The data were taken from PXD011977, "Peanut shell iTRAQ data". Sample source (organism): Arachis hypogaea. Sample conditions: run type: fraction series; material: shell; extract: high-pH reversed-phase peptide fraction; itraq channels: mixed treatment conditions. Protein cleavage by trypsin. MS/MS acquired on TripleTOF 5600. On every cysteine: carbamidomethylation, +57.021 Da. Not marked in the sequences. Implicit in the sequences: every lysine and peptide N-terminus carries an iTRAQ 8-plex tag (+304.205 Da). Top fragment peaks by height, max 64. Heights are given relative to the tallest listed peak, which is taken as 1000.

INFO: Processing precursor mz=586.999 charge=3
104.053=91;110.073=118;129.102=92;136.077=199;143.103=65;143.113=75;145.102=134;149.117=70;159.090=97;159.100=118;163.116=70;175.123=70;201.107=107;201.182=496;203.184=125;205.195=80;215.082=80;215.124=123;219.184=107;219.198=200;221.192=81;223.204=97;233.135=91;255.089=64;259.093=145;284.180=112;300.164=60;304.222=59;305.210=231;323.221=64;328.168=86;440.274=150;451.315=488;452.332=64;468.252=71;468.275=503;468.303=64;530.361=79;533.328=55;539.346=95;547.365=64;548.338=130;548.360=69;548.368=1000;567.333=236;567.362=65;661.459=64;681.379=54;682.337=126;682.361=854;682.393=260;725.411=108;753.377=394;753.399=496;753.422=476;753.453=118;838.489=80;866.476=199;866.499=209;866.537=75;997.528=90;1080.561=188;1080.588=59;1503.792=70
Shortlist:
- YVDAIMTIPK 99%
PTMs: only the fixed ones | Calculated monoisotopic mass: 1758.0211 Da | Intensity explained: 48% | Backbone bonds with an ion: 9 of 9 | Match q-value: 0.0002 | Source protein: UDP-arabinopyranose mutase (Ahy_A04g017468, A0A445DB36) | Organism: Arachis hypogaea
Marked peaks:
104.053: immonium M
136.077: immonium Y
305.210: cleaved tag
440.274: a1+
451.315: y1+
468.275: b1+
530.361: y2-H2O+
539.346: y7++
548.368: y2+
567.333: b2+
661.459: y3+
682.361: b3+
725.411: a4+
753.399: b4+
838.489: a5+
866.499: b5+
997.528: b6+
1080.561: b7-H2O+